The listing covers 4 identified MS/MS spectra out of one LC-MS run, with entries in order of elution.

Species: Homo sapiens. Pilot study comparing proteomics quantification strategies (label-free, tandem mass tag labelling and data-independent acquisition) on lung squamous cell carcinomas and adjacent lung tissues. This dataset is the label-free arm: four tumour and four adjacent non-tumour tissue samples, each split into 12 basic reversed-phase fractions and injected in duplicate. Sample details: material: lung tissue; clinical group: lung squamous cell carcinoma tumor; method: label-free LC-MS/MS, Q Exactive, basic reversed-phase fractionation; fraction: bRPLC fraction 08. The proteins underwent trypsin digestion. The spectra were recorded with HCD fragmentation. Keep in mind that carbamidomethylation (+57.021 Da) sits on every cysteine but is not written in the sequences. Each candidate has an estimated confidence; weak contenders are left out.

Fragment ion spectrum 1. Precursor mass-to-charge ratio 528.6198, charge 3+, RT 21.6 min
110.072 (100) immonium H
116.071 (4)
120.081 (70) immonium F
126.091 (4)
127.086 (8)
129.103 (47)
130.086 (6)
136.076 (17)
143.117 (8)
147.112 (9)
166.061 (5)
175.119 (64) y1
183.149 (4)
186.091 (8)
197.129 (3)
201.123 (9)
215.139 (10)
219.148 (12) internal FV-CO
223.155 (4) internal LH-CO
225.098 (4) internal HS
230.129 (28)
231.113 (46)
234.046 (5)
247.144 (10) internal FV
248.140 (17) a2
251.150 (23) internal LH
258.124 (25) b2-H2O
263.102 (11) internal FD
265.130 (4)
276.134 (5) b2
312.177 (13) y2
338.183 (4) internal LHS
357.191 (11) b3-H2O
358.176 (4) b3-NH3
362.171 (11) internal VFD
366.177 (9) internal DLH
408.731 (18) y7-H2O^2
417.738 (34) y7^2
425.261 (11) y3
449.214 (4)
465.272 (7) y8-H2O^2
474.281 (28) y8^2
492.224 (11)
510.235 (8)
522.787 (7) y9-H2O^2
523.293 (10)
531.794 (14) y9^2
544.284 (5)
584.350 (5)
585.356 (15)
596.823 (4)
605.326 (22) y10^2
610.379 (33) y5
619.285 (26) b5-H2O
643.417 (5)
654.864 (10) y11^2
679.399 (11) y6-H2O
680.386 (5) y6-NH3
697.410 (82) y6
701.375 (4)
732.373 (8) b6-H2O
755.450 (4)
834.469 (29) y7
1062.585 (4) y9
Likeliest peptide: QFVFDLHSGKLHR
Assignment confidence: very high, 99%
Monoisotopic mass: 1582.8368 Da

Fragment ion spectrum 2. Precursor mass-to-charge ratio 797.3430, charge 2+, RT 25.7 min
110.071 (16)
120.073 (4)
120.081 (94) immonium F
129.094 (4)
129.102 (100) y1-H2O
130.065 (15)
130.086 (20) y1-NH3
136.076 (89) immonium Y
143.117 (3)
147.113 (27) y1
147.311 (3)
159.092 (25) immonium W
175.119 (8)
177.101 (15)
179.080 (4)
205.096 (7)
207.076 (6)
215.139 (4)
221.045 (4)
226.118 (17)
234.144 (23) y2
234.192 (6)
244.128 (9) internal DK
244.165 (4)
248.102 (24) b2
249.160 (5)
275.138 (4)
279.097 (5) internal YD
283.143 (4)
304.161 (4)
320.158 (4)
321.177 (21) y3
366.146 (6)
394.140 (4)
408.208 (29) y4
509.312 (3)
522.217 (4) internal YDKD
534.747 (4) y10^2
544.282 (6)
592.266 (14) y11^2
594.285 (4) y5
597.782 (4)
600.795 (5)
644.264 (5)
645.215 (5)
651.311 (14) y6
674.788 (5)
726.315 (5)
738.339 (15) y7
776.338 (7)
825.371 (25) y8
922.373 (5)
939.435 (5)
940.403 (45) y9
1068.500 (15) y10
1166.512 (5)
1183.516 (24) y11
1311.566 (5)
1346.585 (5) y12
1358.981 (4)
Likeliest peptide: (+43.01)-GFYDKDSSGWSSSK
Assignment confidence: very high, 99%
Monoisotopic mass: 1592.6743 Da

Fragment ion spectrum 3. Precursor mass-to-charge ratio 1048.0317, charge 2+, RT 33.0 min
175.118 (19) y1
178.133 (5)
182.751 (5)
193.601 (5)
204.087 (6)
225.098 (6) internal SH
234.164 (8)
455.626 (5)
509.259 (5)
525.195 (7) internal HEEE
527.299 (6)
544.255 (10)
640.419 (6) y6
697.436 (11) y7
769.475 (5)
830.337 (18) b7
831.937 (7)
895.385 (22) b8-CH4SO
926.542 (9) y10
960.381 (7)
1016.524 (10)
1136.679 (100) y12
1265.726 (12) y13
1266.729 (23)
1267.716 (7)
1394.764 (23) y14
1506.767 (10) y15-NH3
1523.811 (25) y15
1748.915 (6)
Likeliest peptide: ISM(+15.99)SHEEEPLGTAGPLALAR
Assignment confidence: high, 90%
Monoisotopic mass: 2094.0416 Da

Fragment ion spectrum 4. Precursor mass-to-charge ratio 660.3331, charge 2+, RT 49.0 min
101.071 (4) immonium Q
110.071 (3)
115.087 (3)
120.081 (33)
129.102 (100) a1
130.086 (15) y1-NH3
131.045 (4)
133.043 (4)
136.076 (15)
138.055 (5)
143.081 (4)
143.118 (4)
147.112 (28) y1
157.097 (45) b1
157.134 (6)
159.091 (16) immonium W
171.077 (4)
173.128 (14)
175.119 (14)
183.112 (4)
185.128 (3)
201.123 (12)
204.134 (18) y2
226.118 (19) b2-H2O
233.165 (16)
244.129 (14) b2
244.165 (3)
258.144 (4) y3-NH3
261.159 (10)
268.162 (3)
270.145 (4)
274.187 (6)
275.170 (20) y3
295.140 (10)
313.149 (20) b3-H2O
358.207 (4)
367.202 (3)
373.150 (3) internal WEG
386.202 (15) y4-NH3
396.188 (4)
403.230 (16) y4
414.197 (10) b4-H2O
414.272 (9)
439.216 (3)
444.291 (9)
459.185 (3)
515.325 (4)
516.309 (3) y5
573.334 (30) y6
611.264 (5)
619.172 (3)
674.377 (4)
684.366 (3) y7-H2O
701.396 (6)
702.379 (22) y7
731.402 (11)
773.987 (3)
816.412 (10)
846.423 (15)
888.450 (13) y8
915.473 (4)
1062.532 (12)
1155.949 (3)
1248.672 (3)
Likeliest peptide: (+43.01)-LSSTWEGIQAGK
Assignment confidence: very high, 99%
Monoisotopic mass: 1318.6517 Da